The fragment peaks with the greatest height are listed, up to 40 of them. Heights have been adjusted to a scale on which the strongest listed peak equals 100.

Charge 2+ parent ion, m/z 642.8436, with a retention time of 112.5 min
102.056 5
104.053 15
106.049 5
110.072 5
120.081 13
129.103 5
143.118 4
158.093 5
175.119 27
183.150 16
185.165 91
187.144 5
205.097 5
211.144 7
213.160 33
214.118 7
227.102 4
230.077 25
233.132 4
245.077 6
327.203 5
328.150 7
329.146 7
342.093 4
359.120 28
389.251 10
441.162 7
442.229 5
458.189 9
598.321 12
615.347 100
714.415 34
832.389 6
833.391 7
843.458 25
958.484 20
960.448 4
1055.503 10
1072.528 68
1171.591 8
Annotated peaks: 102.056 -> imm. E, 158.093 -> y1-NH3, 175.119 -> y1, 185.165 -> a2, 213.160 -> b2, 214.118 -> internal VN, 227.102 -> internal PE, 230.077 -> internal ND, 245.077 -> internal DE, 327.203 -> b3, 328.150 -> internal PET, 329.146 -> internal VND, 359.120 -> internal NDE, 389.251 -> y3, 442.229 -> b4, 458.189 -> internal VNDE, 598.321 -> y5-NH3, 615.347 -> y5, 714.415 -> y6, 843.458 -> y7, 958.484 -> y8, 1055.503 -> y9-NH3, 1072.528 -> y9, 1171.591 -> y10
Candidates: {"IVNDEVPETLR": "confident"}
Modified residues: none | Calculated mass: 1283.6721 Da | Precursor mass error: +0.4 ppm | Bonds covered: 8 of 10 | Species: Bordetella bronchiseptica | Measured neutral mass: 1283.673 Da | Stretches of unproven order: P7-E8, T9-L10

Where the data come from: Taxon: Bordetella bronchiseptica. Experimental condition: material: cells; medium: Stainer-Scholte medium. Protein cleavage by trypsin. Measurements were performed with Q Exactive as the instrument.